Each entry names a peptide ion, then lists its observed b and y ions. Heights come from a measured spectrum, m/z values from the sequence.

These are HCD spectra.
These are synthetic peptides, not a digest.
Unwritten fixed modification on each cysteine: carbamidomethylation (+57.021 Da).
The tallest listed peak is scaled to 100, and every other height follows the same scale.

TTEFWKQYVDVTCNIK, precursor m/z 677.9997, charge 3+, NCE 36
147.113 [21] = y1
203.103 [46] = b2
260.197 [13] = y2
332.145 [14] = b3
374.240 [26] = y3
479.214 [7] = b4
534.270 [34] = y4
635.318 [67] = y5
665.293 [7] = b5
684.353 [10] = y11++
734.387 [33] = y6
777.393 [3] = y12++
793.388 [3] = b6
849.413 [100] = y7
921.446 [31] = b7
948.482 [34] = y8
1084.510 [9] = b8
1111.545 [31] = y9
1239.604 [15] = y10
1367.699 [4] = y11

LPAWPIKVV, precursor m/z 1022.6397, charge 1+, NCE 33
211.144 [100] = b2
282.181 [88] = b3
345.250 [63] = y3
458.334 [6] = y4
468.261 [64] = b4
555.386 [94] = y5
565.313 [46] = b5
678.397 [25] = b6
741.466 [29] = y6
806.492 [28] = b7
812.503 [3] = y7
905.561 [32] = b8
909.556 [17] = y8

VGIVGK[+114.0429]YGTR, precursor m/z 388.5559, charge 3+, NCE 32
157.097 [13] = b2
175.119 [12] = y1
270.181 [15] = b3
276.167 [5] = y2
333.188 [48] = y3
369.698 [14] = y5++
398.209 [7] = y6++
447.743 [9] = y7++
496.251 [100] = y4
504.285 [2] = y8++
738.389 [38] = y5
795.411 [92] = y6
894.479 [40] = y7

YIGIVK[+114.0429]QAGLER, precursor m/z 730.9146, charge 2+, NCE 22
175.119 [7] = y1
277.155 [16] = b2
304.162 [7] = y2
334.176 [18] = b3
417.246 [3] = y3
447.260 [17] = b4
458.254 [4] = y7++
474.267 [17] = y4
507.788 [10] = y8++
545.304 [16] = y5
546.329 [16] = b5
564.330 [9] = y9++
592.841 [100] = y10++
649.383 [10] = y11++
673.363 [28] = y6
788.466 [16] = b6
915.501 [47] = y7
916.525 [17] = b7
987.562 [10] = b8
1014.569 [56] = y8
1127.653 [6] = y9
1157.668 [5] = b10
1184.675 [41] = y10
1286.710 [6] = b11

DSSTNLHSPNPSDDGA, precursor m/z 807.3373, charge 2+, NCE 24
147.076 [5] = y2
203.066 [5] = b2
262.103 [9] = y3
377.130 [9] = y4
391.146 [2] = b4
464.162 [3] = y5
505.189 [2] = b5
527.233 [3] = b10++
561.215 [100] = y6
575.760 [5] = b11++
618.273 [7] = b6
619.276 [7] = b12++
662.792 [3] = y13++
675.258 [2] = y7
676.789 [11] = b13++
706.308 [10] = y14++
734.303 [20] = b14++
755.332 [12] = b7
762.813 [19] = b15++
772.311 [7] = y8
842.364 [14] = b8
859.343 [5] = y9
939.417 [3] = b9
996.402 [8] = y10
1053.460 [86] = b10
1109.486 [6] = y11
1150.512 [2] = b11
1223.529 [4] = y12
1237.544 [8] = b12
1352.571 [5] = b13

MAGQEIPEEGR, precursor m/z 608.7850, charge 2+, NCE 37
175.119 [6] = y1
203.085 [18] = b2
232.140 [15] = y2
260.106 [5] = b3
294.143 [4] = y5++
361.183 [12] = y3
388.165 [4] = b4
490.226 [4] = y4
517.208 [4] = b5
587.278 [100] = y5
700.362 [24] = y6
829.405 [25] = y7
957.464 [3] = y8
1014.485 [25] = y9
1085.522 [8] = y10